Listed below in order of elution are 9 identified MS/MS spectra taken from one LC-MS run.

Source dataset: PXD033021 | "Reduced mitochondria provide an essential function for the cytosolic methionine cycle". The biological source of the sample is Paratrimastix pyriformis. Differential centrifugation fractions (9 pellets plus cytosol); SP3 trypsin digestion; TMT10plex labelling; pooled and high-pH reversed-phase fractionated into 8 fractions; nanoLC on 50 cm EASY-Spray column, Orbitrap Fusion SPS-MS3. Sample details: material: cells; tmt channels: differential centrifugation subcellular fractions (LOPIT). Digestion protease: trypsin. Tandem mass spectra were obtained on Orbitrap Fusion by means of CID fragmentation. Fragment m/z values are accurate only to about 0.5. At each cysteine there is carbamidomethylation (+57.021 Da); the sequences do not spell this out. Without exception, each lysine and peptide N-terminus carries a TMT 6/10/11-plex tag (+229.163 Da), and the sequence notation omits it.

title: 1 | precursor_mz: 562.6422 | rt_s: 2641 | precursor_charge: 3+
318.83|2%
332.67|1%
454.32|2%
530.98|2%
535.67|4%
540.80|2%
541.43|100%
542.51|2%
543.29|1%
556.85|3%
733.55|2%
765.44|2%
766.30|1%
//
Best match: SHPLYM(+15.99)GLNRPR [probable]
Formula: C71[13C]4H121N22[15N]O19S
Intensity explained: 2%
Bond coverage: 0 of 11
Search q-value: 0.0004
Species: Paratrimastix pyriformis
Peaks accounted for: 556.85: precursor-H2O(3+)

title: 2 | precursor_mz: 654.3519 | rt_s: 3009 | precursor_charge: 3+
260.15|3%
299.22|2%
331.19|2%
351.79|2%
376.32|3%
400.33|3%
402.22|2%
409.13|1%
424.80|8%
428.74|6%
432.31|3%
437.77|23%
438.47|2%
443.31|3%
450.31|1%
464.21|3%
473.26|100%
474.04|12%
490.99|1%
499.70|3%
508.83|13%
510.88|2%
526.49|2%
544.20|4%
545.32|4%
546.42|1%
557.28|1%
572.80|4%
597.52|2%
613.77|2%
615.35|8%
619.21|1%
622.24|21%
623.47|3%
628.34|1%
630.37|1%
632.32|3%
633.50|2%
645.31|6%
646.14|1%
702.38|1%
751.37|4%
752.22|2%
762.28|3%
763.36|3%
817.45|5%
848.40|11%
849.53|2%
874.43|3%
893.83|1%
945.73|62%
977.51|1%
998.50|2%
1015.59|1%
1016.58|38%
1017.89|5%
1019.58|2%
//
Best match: AAATASDGAAPPPSHAALR [secure]
Formula: C81[13C]4H138N25[15N]O27
Intensity explained: 68%
Bond coverage: 5 of 18
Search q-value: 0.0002
Species: Paratrimastix pyriformis
Peaks accounted for: 848.40: y8, 424.80: y8(2+), 572.80: y12(2+), 443.31: b3, 615.35: b5, 817.45: b7, 874.43: b8, 437.77: b8(2+), 473.26: y9(2+) or b9(2+), 508.83: y10(2+) or b10(2+), 945.73: y9 or b9, 1016.58: y10 or b10, 849.53: y8 iso1

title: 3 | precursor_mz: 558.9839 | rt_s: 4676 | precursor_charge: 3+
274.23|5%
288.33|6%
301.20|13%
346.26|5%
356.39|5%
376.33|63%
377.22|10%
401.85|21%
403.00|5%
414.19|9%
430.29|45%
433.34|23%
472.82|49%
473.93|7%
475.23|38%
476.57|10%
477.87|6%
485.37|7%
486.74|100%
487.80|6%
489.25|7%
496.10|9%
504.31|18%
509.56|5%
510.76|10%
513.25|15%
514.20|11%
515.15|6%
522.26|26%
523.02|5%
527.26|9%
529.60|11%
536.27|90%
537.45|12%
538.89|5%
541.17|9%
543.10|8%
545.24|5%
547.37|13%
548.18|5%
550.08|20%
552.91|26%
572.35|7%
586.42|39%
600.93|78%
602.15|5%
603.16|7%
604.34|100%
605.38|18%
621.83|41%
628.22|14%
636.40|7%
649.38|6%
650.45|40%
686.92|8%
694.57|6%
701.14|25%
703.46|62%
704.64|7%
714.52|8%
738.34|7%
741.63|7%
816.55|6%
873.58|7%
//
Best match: FHCQGLVEVK [secure]
Formula: C70[13C]8H125N17[15N]2O19S
Intensity explained: 51%
Bond coverage: 6 of 9
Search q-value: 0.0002
Species: Paratrimastix pyriformis
Peaks accounted for: 376.33: y1, 475.23: y2, 604.34: y3, 703.46: y4, 816.55: y5, 873.58: y6, 401.85: b4(2+), 430.29: b5(2+), 486.74: b6(2+), 536.27: b7(2+), 600.93: b8(2+), 527.26: b7-H2O(2+), 605.38: y3 iso1, 704.64: y4 iso1

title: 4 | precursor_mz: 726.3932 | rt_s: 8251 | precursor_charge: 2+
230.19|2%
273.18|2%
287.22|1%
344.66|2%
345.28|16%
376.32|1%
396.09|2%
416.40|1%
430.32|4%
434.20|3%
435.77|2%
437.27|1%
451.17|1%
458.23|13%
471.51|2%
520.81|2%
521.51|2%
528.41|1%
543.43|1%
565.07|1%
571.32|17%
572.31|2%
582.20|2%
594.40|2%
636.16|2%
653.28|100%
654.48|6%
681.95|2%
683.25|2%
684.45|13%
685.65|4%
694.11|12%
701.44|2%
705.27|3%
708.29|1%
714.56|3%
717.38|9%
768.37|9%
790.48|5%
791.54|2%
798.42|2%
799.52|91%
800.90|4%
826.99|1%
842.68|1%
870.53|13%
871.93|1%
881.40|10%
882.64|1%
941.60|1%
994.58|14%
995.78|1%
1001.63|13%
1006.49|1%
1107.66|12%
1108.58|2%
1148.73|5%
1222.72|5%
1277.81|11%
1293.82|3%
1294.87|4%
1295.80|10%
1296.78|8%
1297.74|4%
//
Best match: DILIDAMFER [secure]
Formula: C62[13C]4H107N14[15N]O19S
Intensity explained: 74%
Bond coverage: 9 of 9
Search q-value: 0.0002
Species: Paratrimastix pyriformis
Peaks accounted for: 653.28: y5, 768.37: y6, 881.40: y7, 994.58: y8, 1107.66: y9, 345.28: b1, 458.23: b2, 571.32: b3, 684.45: b4, 799.52: b5, 870.53: b6, 1001.63: b7, 1148.73: b8, 1277.81: b9, 434.20: y3-NH3, 430.32: a2, 717.38: precursor-H2O(2+), 572.31: b3 iso1, 1108.58: y9 iso1

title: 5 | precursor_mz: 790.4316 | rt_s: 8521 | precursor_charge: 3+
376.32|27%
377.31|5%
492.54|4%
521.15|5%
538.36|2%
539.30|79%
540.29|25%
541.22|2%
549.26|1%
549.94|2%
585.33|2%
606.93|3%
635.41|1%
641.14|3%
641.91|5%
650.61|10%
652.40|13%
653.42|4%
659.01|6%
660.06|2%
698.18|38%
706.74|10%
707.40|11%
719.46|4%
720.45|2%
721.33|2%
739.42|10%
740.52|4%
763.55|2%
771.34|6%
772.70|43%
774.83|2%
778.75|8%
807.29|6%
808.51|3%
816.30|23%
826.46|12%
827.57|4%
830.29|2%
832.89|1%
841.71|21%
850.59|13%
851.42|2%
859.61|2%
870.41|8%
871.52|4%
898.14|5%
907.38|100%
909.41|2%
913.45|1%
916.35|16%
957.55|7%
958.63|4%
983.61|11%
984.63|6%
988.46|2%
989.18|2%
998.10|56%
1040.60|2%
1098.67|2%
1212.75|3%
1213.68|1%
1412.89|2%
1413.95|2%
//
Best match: QNLGEVLGGDSLMSSLYK [secure]
Formula: C98[13C]8H175N23[15N]2O33S
Intensity explained: 75%
Bond coverage: 13 of 17
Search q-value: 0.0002
Species: Paratrimastix pyriformis
Peaks accounted for: 376.32: y1, 539.30: y2, 652.40: y3, 739.42: y4, 826.46: y5, 957.55: y6, 585.33: b3, 771.34: b5, 870.41: b6, 983.61: b7, 1040.60: b8, 1212.75: b10, 606.93: b10(2+), 650.61: b11(2+), 706.74: b12(2+), 772.70: b13(2+), 816.30: b14(2+), 859.61: b15(2+), 916.35: b16(2+), 698.18: b12-H2O(2+), 763.55: b13-H2O(2+), 850.59: b15-H2O(2+), 907.38: b16-H2O(2+), 377.31: y1 iso1, 540.29: y2 iso1, 653.42: y3 iso1, 740.52: y4 iso1, 827.57: y5 iso1, 871.52: b6 iso1, 958.63: y6 iso1, 984.63: b7 iso1, 1213.68: b10 iso1

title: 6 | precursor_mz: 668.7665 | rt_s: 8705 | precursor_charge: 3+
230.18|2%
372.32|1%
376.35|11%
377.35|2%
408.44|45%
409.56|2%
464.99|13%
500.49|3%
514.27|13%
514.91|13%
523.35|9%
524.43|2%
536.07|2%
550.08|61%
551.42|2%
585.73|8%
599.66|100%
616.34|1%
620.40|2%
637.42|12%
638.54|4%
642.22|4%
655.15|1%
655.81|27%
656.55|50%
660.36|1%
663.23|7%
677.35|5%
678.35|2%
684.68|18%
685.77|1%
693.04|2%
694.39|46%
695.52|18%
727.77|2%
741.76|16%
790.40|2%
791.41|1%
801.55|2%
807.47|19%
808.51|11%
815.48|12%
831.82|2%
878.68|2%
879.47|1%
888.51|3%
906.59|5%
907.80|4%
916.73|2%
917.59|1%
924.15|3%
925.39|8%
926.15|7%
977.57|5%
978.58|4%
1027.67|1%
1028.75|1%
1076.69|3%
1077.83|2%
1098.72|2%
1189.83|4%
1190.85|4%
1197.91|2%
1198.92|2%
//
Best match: IKDIVAVLGNFK [secure]
Formula: C86[13C]12H165N18[15N]3O22
Intensity explained: 76%
Bond coverage: 9 of 11
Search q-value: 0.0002
Species: Paratrimastix pyriformis
Peaks accounted for: 376.35: y1, 523.35: y2, 637.42: y3, 694.39: y4, 807.47: y5, 906.59: y6, 977.57: y7, 1076.69: y8, 1189.83: y9, 408.44: b3(2+), 464.99: b4(2+), 514.27: b5(2+), 1098.72: b6, 550.08: b6(2+), 599.66: b7(2+), 655.81: b8(2+), 684.68: b9(2+), 741.76: b10(2+), 677.35: y4-NH3, 815.48: b3 or b11(2+), 377.35: y1 iso1, 524.43: y2 iso1, 638.54: y3 iso1, 678.35: y4-NH3 iso1, 695.52: y4 iso1, 808.51: y5 iso1, 978.58: y7 iso1, 1077.83: y8 iso1

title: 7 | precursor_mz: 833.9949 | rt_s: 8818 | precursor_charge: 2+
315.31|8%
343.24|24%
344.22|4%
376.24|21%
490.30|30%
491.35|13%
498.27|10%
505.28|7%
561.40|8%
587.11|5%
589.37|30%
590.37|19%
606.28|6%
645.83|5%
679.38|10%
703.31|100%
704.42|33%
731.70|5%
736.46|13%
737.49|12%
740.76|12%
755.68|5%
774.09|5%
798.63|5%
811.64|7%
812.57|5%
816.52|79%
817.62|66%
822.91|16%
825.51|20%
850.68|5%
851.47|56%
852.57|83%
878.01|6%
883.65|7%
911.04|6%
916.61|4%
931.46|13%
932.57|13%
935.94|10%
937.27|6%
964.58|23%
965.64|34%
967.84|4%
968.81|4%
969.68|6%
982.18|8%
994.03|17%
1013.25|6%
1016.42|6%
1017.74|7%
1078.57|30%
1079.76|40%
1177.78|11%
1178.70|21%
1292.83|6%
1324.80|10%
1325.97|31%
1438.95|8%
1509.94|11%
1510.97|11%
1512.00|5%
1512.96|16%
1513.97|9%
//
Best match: LFVFDLPTEK [secure]
Formula: C75[13C]8H129N13[15N]2O20
Intensity explained: 46%
Bond coverage: 9 of 9
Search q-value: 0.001
Species: Paratrimastix pyriformis
Peaks accounted for: 376.24: y1, 505.28: y2, 606.28: y3, 703.31: y4, 816.52: y5, 931.46: y6, 1078.57: y7, 1177.78: y8, 1324.80: y9, 343.24: b1, 490.30: b2, 589.37: b3, 736.46: b4, 851.47: b5, 964.58: b6, 315.31: a1, 561.40: a3, 491.35: b2 iso1, 704.42: y4 iso1

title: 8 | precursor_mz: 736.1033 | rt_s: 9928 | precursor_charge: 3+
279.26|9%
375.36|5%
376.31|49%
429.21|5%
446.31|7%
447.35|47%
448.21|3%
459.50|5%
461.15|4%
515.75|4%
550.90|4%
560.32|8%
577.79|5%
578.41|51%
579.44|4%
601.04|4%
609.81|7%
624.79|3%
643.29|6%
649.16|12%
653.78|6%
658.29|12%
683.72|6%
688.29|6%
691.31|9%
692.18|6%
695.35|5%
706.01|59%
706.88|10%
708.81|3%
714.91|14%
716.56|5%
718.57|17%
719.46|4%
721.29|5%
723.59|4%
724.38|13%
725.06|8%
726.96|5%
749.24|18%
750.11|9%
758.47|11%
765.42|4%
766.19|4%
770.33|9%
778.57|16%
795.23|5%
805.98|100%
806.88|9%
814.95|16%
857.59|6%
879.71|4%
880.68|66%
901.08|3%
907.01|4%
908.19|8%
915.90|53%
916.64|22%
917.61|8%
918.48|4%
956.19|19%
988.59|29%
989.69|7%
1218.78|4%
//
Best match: LAGLSVFAPETLSLMAK [secure]
Formula: C96[13C]8H174N20[15N]2O27S
Intensity explained: 64%
Bond coverage: 7 of 16
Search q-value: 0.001
Species: Paratrimastix pyriformis
Peaks accounted for: 376.31: y1, 447.35: y2, 578.41: y3, 778.57: y5, 446.31: y6(2+), 1218.78: y9, 609.81: y9(2+), 988.59: b8, 658.29: b11(2+), 714.91: b12(2+), 758.47: b13(2+), 814.95: b14(2+), 880.68: b15(2+), 915.90: b16(2+), 706.01: b12-H2O(2+), 805.98: b14-H2O(2+), 907.01: b16-H2O(2+), 448.21: y2 iso1, 579.44: y3 iso1, 989.69: b8 iso1

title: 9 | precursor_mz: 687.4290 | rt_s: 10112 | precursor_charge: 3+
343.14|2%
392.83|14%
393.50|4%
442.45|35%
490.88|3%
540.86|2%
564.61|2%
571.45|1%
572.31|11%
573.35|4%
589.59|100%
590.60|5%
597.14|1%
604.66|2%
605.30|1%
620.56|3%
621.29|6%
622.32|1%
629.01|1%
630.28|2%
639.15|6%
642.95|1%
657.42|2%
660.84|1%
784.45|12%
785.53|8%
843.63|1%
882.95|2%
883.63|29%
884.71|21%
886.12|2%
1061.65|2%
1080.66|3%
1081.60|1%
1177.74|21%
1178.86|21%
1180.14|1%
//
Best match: LSAALVVPPPISLGLLDR [probable]
Formula: C93[13C]4H167N22[15N]O25
Intensity explained: 77%
Bond coverage: 4 of 17
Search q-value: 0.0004
Species: Paratrimastix pyriformis
Peaks accounted for: 1080.66: y10, 540.86: y10(2+), 1177.74: y11, 589.59: y11(2+), 639.15: y12(2+), 572.31: b4, 784.45: b6, 392.83: b6(2+), 883.63: b7, 442.45: b7(2+), 490.88: b8(2+), 884.71: b7 iso1, 1081.60: y10 iso1